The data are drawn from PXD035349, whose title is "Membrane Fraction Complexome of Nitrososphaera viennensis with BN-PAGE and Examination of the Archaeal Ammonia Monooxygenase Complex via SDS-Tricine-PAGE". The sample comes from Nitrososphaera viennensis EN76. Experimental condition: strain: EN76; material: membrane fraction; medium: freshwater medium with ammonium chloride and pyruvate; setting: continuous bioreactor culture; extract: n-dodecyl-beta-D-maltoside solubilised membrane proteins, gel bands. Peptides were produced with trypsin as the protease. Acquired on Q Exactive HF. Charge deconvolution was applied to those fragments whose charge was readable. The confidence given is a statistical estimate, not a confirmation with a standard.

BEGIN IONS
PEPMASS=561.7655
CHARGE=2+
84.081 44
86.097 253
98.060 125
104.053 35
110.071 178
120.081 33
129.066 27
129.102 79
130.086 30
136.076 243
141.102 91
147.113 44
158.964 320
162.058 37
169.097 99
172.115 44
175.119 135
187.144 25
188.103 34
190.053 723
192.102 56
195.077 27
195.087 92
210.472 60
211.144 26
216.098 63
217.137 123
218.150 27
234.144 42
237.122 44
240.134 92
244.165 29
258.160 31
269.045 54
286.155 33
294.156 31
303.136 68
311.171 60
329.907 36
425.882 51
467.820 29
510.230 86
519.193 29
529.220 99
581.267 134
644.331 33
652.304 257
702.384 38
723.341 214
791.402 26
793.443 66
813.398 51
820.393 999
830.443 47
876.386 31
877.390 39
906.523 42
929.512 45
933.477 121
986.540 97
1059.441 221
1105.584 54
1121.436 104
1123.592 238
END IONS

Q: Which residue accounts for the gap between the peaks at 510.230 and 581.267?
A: The spacing comes out at 71.037. That corresponds to alanine (A), residue mass 71.037.

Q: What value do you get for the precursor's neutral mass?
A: 1121.516 Da; that is (m/z − 1.00728) times 2.

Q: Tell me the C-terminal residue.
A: Arginine [R].

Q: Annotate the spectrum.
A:
  175.119 y1
  510.230 y4
  581.267 y5
  652.304 y6
  723.341 y7
  820.393 y8
  933.477 y9
  190.053 b1
  303.136 b2
  162.058 a1
  129.066 int. AG
  141.102 int. PA-CO
  169.097 int. PA
  211.144 int. LP
  240.134 int. PAA
  311.171 int. PAAA
  86.097 imm(L/I)
  104.053 imm(M)
  136.076 imm(Y)

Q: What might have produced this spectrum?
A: [+42.0106]-M[+15.9949]LPAAAGYDR, firm, 99%

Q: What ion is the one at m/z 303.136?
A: You are looking at b2 at m/z 303.136, which corresponds to the first 2 residues (ML), charge 1+.

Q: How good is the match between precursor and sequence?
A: Calculation gives m/z 561.7660, hence an error of -1.0 ppm.

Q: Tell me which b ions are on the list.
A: b1 and b2.